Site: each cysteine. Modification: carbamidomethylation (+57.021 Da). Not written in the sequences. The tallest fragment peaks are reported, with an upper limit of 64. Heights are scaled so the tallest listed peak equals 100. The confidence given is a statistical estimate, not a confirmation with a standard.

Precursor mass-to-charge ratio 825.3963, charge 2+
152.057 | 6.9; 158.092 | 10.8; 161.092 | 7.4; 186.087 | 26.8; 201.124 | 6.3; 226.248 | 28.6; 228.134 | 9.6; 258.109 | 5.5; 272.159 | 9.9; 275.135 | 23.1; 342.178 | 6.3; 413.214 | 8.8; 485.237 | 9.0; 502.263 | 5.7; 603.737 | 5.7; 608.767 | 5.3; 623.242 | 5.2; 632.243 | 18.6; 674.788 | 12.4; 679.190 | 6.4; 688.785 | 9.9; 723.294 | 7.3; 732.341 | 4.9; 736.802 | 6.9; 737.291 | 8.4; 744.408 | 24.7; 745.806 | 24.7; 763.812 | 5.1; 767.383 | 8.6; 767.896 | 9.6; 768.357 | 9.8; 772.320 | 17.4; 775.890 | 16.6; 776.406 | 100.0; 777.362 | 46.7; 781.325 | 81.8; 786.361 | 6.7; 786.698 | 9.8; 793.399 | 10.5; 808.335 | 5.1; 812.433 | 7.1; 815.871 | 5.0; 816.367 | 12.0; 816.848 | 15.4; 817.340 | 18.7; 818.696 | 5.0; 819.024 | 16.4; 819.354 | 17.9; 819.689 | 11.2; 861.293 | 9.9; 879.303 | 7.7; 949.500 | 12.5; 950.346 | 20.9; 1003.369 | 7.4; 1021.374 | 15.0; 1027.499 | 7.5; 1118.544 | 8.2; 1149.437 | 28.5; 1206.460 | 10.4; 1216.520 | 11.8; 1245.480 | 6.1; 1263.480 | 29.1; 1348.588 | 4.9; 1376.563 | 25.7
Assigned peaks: 272.159 is b_3+ +ALS | 158.092 is y_1-NH3+ | 812.433 is y_7-H3PO4+ | 949.500 is y_8-H3PO4+ | 776.406 is parent-H3PO4++ | 793.399 is parent-CH4SO++
Interpretation: ALSM(+15.99)AIHQAQLS(+79.97)QR
Assignment confidence: 0.60
Observed mass: 1648.778 Da

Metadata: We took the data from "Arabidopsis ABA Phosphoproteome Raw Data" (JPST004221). Species sampled: Arabidopsis thaliana. Sample details: strain: Col-0; genotype: wild type; material: root; treatment: abscisic acid (ABA); dose: 50 µM; time: 0 min; extract: phosphopeptide enrichment (HAMMOC). Enzyme used for proteolysis: trypsin. Tandem mass spectra were obtained on Q Exactive by means of HCD fragmentation.